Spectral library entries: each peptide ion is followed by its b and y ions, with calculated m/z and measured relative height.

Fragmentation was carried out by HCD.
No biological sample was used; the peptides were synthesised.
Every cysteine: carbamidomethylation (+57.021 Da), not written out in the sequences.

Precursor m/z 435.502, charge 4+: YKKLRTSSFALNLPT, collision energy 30
(120.066 197) [y1] (217.118 940) [y2] (292.166 155) [b2] (322.191 44) [b8(3+)] (330.202 66) [y3] (371.213 41) [b9(3+)] (439.266 34) [b7(2+)] (482.782 381) [b8(2+)]
(483.280 205) [y13(3+)] (540.647 32) [b14(3+)] (556.317 657) [b9(2+)] (557.329 120) [y5] (591.835 999) [b10(2+)] (648.377 414) [b11(2+)] (705.399 449) [b12(2+)] (964.557 36) [b8]
(1111.626 37) [b9] (1182.663 47) [b10]

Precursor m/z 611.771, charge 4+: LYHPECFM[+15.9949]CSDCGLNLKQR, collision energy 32
(175.119 256) [y1] (216.140 25) [y3(2+)] (277.155 30) [b2] (303.178 234) [y2] (400.673 181) [b6(2+)] (414.214 514) [b3] (414.756 98) [y7(2+)] (431.272 303) [y3]
(474.208 50) [b7(2+)] (494.771 494) [y8(2+)] (544.357 219) [y4] (547.725 105) [b8(2+)] (552.285 382) [y9(2+)] (595.801 715) [y10(2+)] (640.309 123) [b5] (658.399 344) [y5]
(671.257 49) [b10(2+)] (675.816 999) [y11(2+)] (677.623 50) [y16(3+)] (749.334 231) [y12(2+)] (771.484 59) [y6] (800.340 460) [b6] (828.505 336) [y7] (947.408 413) [b7]
(988.536 187) [y8] (1094.443 103) [b8] (1103.563 44) [y9] (1190.595 48) [y10]

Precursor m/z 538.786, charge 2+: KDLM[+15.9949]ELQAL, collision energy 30
(132.102 816) [y1] (203.139 821) [y2] (244.129 29) [b2] (317.149 115) [b5(2+)] (331.198 73) [y3] (357.213 67) [b3] (373.691 205) [b6(2+)] (437.721 162) [b7(2+)]
(473.239 194) [b8(2+)] (504.249 133) [b4] (633.291 827) [b5] (746.375 838) [b6] (874.434 999) [b7] (945.471 594) [b8]

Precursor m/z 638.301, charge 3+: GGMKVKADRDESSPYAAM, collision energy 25
(115.050 2) [b2] (150.058 516) [y1] (221.095 359) [y2] (292.133 44) [y3] (374.186 8) [b4] (473.254 26) [b5] (529.774 6) [b10(2+)] (552.249 23) [y5]
(594.296 10) [b11(2+)] (601.349 6) [b6] (681.328 146) [b13(2+)] (729.854 28) [b14(2+)] (811.386 434) [b15(2+)] (846.904 999) [b16(2+)] (882.423 641) [b17(2+)] (1361.648 6) [b13]

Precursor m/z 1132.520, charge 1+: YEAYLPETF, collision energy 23
(267.134 23) [y2] (293.113 11) [b2] (364.150 52) [b3] (493.229 999) [y4] (527.214 83) [b4] (606.313 133) [y5] (640.298 249) [b5] (737.350 16) [b6]
(769.377 27) [y6] (840.414 18) [y7] (866.393 43) [b7] (967.441 87) [b8]

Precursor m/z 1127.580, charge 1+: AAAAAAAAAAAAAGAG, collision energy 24
(285.156 17) [b4] (356.193 50) [b5] (427.230 111) [b6] (498.267 250) [b7] (559.283 20) [y8] (569.304 471) [b8] (630.321 21) [y9] (640.341 716) [b9]
(711.378 949) [b10] (782.416 999) [b11] (853.453 911) [b12] (924.490 450) [b13] (981.511 435) [b14] (1052.548 181) [b15]